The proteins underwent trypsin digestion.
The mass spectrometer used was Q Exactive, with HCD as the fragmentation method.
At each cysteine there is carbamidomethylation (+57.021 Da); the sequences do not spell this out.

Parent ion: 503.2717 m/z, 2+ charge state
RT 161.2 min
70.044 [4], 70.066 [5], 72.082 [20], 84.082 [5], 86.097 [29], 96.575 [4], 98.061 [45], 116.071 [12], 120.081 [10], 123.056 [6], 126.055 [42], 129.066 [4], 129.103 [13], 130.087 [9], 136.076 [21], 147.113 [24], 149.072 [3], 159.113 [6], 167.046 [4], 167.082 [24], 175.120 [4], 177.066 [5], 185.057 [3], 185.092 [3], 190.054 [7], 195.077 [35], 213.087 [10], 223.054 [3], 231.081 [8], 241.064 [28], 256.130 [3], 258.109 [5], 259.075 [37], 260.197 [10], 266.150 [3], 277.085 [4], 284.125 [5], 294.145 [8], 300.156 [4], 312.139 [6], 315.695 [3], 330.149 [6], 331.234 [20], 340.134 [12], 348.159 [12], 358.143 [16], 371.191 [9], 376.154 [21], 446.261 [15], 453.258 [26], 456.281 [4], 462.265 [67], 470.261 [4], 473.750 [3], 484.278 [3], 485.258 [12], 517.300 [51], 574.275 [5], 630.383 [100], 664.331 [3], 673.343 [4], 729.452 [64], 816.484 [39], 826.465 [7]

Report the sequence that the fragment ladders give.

Neutral precursor mass: 1004.529 Da, from m/z 503.2717 at charge 2+.

Beginning at water plus a proton (19.018), read the y ions from the C-terminus:
y1 147.113: +128.095 = K
y2 260.197: +113.084 = L/I
y4 517.300: +257.103 = a gap consistent with A + W, or C(+57.02) + P, or E + Q
y5 630.383: +113.083 = L/I
y6 729.452: +99.069 = V
y7 816.484: +87.032 = S
Going from the last y ion to the whole peptide (MH+): 189.05 = M(+15.99) with the terminal +42.01

b-ion ladder, read starting at the N-terminus, from a single proton (1.007):
b1 190.054: +189.047 = M(+15.99) with the terminal +42.01
b2 277.085: +87.031 = S
b3 376.154: +99.069 = V

That gives (ac)-M(ox)SVL[257.103 Da]LK; these steps do not settle the rest. L stands for leucine or isoleucine, which have the same mass.

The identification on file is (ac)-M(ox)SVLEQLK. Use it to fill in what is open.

EQ accounts for the 257.103 gap (calc. 257.101).
Its calculated mass is 1004.521 Da, and the precursor gives 1004.529.

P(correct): 90%
Fragment matches:
imm. V 72.082
imm. K-NH3 84.082
imm. L/I 86.097
y(1)-H2O 129.103
y(1)-NH3 130.087
y(1) 147.113
b(1) 190.054
b(2)-CH4SO 213.087
EQ internal 258.109
b(2)-H2O 259.075
y(2) 260.197
b(2) 277.085
y(5)^2+ 315.695
a(3) 348.159
b(3)-H2O 358.143
LEQ internal 371.191
b(3) 376.154
VLEQ internal 470.261
LEQL internal 484.278
y(4) 517.300
y(5) 630.383
y(6) 729.452
y(7) 816.484